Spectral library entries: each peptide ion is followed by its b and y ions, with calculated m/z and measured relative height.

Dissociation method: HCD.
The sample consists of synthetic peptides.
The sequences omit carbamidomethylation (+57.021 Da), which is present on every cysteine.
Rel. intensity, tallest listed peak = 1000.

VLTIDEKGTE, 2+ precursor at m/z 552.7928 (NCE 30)
148.060 : 170 y1
213.160 : 560 b2
314.207 : 190 b3
396.193 : 30 y7++
427.292 : 10 b4
434.225 : 110 y4
446.717 : 70 y8++
479.266 : 10 b9++
503.259 : 20 y9++
563.267 : 150 y5
678.294 : 540 y6
791.378 : 320 y7
892.426 : 1000 y8
957.525 : 20 b9
1005.510 : 90 y9

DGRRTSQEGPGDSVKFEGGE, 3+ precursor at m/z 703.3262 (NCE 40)
148.060 : 170 y1
205.082 : 100 y2
243.133 : 10 b4++
262.103 : 50 y3
329.157 : 30 b3
337.172 : 20 b6++
391.146 : 20 y4
401.202 : 20 b7++
465.723 : 110 b8++
494.234 : 70 b9++
571.271 : 390 b11++
628.784 : 1000 b12++
666.309 : 40 y6
672.300 : 310 b13++
721.835 : 120 b14++
785.882 : 80 b15++
852.410 : 10 y8
930.439 : 10 b8
967.437 : 10 y9

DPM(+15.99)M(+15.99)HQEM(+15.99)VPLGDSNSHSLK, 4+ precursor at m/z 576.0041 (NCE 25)
147.113 : 70 y1
213.087 : 50 b2
385.532 : 240 y11+++
386.701 : 150 y7++
451.163 : 120 b7++
472.725 : 80 y9++
484.288 : 40 y4
524.680 : 340 b8++
529.267 : 50 y10++
571.320 : 50 y5
574.214 : 240 b9++
577.794 : 1000 y11++
622.741 : 40 b10++
627.328 : 80 y12++
647.965 : 70 y17+++
679.283 : 30 b11++
685.363 : 70 y6
696.976 : 90 y18+++
700.846 : 60 y13++
765.307 : 60 b13++
772.395 : 50 y7
887.422 : 30 y8
944.443 : 140 y9
1048.353 : 60 b8
1057.527 : 30 y10
1147.422 : 60 b9

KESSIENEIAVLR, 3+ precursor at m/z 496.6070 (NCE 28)
175.119 : 30 y1
229.658 : 20 y4++
258.145 : 10 b2
286.200 : 50 y5++
288.203 : 90 y2
337.671 : 20 b6++
345.177 : 10 b3
387.271 : 190 y3
394.693 : 30 b7++
407.743 : 10 y7++
432.209 : 40 b4
458.309 : 1000 y4
459.214 : 150 b8++
545.293 : 130 b5
571.393 : 300 y5
674.336 : 120 b6
700.435 : 50 y6
788.378 : 90 b7
814.478 : 40 y7
917.421 : 230 b8

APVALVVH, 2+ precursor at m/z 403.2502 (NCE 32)
156.077 : 1000 y1
169.097 : 350 b2
255.145 : 480 y2
268.166 : 220 b3
339.203 : 50 b4
354.214 : 140 y3
367.732 : 290 y7++
467.298 : 130 y4
538.335 : 530 y5
637.403 : 290 y6
734.456 : 30 y7

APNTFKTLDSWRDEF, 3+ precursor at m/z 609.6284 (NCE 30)
166.086 : 774 y1
169.097 : 310 b2
295.129 : 56 y2
494.759 : 56 b9++
531.256 : 155 b5
566.257 : 183 y4
648.815 : 211 y10++
722.349 : 197 y11++
752.336 : 225 y5
772.873 : 409 y12++
829.894 : 1000 y13++
831.400 : 225 b14++
839.368 : 507 y6
878.420 : 268 y14++
954.395 : 634 y7
1067.479 : 183 y8
1168.527 : 310 y9

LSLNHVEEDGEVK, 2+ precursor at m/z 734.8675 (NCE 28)
147.113 : 730 y1
201.123 : 210 b2
246.181 : 1000 y2
314.207 : 10 b3
375.224 : 30 y3
428.250 : 140 b4
432.245 : 680 y4
521.246 : 420 y9++
547.272 : 240 y5
547.759 : 80 b10++
565.309 : 520 b5
578.267 : 630 y10++
612.281 : 190 b11++
634.810 : 690 y11++
661.815 : 30 b12++
664.378 : 600 b6
676.315 : 290 y6
678.326 : 910 y12++
793.420 : 230 b7
805.357 : 940 y7
904.426 : 950 y8
922.463 : 170 b8
1037.490 : 490 b9
1041.485 : 650 y9
1094.511 : 140 b10
1155.528 : 330 y10
1223.554 : 960 b11
1268.612 : 90 y11
1322.622 : 330 b12